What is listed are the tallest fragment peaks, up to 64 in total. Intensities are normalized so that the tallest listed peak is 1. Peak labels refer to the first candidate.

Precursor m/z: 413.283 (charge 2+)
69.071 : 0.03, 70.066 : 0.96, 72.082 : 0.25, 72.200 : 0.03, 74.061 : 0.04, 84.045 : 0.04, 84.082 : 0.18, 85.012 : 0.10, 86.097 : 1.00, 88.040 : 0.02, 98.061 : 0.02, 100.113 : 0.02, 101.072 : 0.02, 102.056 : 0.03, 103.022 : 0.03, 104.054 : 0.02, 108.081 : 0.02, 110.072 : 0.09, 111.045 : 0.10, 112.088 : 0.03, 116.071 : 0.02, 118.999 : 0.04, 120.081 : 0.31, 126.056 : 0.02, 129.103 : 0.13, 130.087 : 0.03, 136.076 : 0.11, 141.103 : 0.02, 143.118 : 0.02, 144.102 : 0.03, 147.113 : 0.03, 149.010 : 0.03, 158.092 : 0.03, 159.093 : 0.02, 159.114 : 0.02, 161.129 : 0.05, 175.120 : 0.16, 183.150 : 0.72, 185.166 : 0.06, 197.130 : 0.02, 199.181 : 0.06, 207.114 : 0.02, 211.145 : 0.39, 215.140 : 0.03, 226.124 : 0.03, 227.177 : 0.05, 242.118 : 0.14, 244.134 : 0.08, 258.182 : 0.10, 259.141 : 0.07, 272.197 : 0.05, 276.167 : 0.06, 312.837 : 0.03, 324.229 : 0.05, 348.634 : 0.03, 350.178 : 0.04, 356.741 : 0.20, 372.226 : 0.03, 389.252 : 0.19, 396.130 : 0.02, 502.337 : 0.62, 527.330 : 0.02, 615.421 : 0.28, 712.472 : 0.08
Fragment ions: 86.097 imm(L/I), 70.066 imm(P), 183.150 a2, 502.337 y4, 211.145 b2, 615.421 y5, 356.741 y6(2+), 389.252 y3, 175.120 y1, 712.472 y6, 259.141 y2-17, 199.181 int(II-28), 276.167 y2, 324.229 b3, 227.177 int(II), 74.061 imm(T), 158.092 y1-17, 372.226 y3-17, 215.140 int(IT), 112.088 imm(R-17), 197.130 int(IT-18)
Possible peptides: {"LPIIITR": "99%"}
Mods: none
Calculated monoisotopic mass: 824.5484 Da
Matched intensity: 67%
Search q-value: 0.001
Order not fixed by the main ion series: none

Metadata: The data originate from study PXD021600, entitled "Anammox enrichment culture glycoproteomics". Organisms in this study: Candidatus Kuenenia stuttgartensis and Candidatus Brocadia sapporoensis. Recorded for this sample: material: enrichment culture biomass. Digested with trypsin. Data were collected with HCD fragmentation on Q Exactive.